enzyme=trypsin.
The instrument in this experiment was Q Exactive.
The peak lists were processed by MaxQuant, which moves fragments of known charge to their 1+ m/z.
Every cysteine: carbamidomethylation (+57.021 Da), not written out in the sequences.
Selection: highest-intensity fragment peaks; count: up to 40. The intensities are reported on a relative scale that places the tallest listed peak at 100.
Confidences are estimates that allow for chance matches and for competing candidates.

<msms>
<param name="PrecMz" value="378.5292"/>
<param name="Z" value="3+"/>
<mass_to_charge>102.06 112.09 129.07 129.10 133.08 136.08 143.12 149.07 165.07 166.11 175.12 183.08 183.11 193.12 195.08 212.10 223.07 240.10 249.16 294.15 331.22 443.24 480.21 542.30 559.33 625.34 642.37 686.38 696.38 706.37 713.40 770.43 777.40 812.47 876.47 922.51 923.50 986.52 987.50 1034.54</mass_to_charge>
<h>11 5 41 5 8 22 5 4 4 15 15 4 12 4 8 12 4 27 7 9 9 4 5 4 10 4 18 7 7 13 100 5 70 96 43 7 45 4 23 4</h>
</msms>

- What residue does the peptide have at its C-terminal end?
  R = arginine.

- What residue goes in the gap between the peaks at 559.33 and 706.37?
  The observed gap, 147.04, agrees with the residue mass of methionine (M) with oxidation, 147.04.

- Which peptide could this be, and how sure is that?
  EQVAM(+15.99)VERR (confidence 99%)

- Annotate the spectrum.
  y(6)-CH4SO+ = 713.40, y(7)-CH4SO+ = 812.47, y(6)+ = 777.40, y(7)+ = 876.47, b(2)-H2O+ = 240.10, y(8)-NH3+ = 987.50, y(5)-CH4SO+ = 642.37, y(1)+ = 175.12, y(2)++ = 166.11, y(5)+ = 706.37, a(1)+ = 102.06, y(4)+ = 559.33, y(2)+ = 331.22, immonium R-NH3 = 112.09, y(8)-H2O+ = 986.52, y(4)-NH3+ = 542.30, y(3)-NH3+ = 443.24

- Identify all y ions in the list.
  y1, y2, y4, y5, y6 and y7.

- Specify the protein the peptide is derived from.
  Myosin heavy chain, fast skeletal muscle (zgc:66156, A0AB32TF38), residues 1672 to 1680; it is shared, with other genes numbering 10.

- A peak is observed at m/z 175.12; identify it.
  The peak at m/z 175.12 is assigned to y(1)+, which represents the last residue (R), charge 1+.

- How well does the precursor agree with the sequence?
  Error in ppm: -0.1 (calculated m/z 378.5292).